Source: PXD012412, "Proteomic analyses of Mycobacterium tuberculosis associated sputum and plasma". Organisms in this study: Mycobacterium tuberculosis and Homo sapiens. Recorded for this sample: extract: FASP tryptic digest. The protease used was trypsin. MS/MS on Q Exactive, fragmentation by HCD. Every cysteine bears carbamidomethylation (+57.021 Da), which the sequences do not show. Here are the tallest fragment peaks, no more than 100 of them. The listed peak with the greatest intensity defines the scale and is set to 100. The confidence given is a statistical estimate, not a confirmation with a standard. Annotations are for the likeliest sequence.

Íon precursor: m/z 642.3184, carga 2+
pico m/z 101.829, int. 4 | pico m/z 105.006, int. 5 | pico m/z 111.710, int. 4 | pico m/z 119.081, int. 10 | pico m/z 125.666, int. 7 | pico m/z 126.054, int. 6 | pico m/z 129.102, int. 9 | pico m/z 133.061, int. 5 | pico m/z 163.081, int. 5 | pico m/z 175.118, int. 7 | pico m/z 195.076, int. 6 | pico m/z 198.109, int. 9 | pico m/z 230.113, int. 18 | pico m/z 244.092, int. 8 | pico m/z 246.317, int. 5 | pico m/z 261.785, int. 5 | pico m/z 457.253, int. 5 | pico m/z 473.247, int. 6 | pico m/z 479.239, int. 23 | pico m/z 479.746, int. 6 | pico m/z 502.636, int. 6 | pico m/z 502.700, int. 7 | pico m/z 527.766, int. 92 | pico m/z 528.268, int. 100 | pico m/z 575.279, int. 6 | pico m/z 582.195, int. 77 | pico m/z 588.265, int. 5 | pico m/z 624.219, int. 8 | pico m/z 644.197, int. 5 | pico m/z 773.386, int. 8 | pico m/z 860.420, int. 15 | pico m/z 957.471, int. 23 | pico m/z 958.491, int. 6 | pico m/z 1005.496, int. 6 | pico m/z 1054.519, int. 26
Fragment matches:
175.118: y1
457.253: y4
773.386: y8
860.420: y9
957.471: y10
479.239: y10++
1054.519: y11
527.766: y11++
230.113: b2
528.268: y11++ iso1
Best candidate: TQPPSASGTPGQR
Reliability: 99%
Alternatives: -
Molecular formula: C52H86N18O20
Monoisotopic mass: 1282.6266 Da
Explained intensity: 59%
Bonds covered: 6 of 12
Termini: one end was not made by the enzyme
Residues the ladder does not order: T1-Q2, A6-T9, P10-Q12